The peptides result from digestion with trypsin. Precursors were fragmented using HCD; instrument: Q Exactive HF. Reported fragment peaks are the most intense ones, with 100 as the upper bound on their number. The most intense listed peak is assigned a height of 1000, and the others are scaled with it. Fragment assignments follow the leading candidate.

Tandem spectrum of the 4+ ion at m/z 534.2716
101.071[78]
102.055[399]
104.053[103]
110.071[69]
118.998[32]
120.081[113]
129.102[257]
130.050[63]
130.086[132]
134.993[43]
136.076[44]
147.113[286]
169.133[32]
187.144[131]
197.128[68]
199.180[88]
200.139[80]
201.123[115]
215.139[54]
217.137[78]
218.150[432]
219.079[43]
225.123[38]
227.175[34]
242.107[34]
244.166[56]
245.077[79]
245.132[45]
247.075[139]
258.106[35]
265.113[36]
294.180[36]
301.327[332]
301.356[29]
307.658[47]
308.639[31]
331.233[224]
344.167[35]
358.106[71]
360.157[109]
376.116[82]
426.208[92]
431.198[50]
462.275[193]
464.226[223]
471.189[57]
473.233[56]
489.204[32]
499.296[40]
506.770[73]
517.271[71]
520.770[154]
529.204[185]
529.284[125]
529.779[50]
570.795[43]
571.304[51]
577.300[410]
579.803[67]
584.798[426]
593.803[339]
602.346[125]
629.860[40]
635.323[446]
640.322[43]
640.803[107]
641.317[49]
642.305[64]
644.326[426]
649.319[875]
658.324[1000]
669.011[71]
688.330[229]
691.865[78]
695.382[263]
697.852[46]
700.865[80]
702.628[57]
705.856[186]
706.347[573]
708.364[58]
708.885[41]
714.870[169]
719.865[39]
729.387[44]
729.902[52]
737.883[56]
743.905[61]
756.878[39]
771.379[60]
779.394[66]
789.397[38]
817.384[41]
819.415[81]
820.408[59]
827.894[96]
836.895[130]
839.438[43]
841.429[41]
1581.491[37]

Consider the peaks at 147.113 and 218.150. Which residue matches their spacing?
The peaks are 71.037 apart, matching alanine (A) with residue mass 71.037.

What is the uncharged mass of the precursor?
Taking the proton mass 1.00728 off the m/z and then multiplying by 4 gives 2133.057 Da.

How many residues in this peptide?
18 residues.

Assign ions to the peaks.
y1 +K (147.11) | y2 +A (218.15) | y3 +L (331.23) | y4 +M (462.28) | y5 +D (577.30) | y6 +E (706.35) | y12(2+) (737.88) | y17(3+) (669.01) | b8(2+) (473.23) | b9(2+) +I (529.78) | b10(2+) +Q (593.80) | b11(2+) +E (658.32) | b12(2+) +L (714.87) | b13(2+) +E (779.39) | b14(2+) +D (836.90) | y1-H2O (129.10) | y1-NH3 (130.09) | y2-H2O (200.14) | y2-NH3 (201.12) | y6-H2O (688.33) | b4-H2O (426.21) | b5-H2O(2+) (265.11) | b6-H2O (642.31) | b8-H2O(2+) (464.23) | b9-H2O(2+) (520.77) | b10-H2O(2+) (584.80) | b11-H2O(2+) (649.32) | b12-H2O(2+) (705.86) | b14-H2O(2+) (827.89) | a1 (102.06) | internal ML-CO (217.14) | internal DM-CO (219.08) | internal ED (245.08) | internal ML (245.13) | internal DM (247.08) | internal QE (258.11) | internal EDM-H2O (358.11) | internal DML (360.16) | internal EDM (376.12) | internal DMLA (431.20) | internal LEDM (489.20) | immonium Q (101.07) | immonium M (104.05)

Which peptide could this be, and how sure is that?
  ESRACLERIQELEDMLAK, probability 0.99

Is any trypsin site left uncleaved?
Uncut after R3 and R8; total 2.

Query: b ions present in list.
b8, b9, b10, b11, b12, b13 and b14.

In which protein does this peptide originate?
Lamin-B1 (Lmnb1, P14733), residues 314 to 331.

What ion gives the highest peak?
Assignment for m/z 658.324: b11(2+), i.e. the first 11 residues (ESRACLERIQE), charge 2+.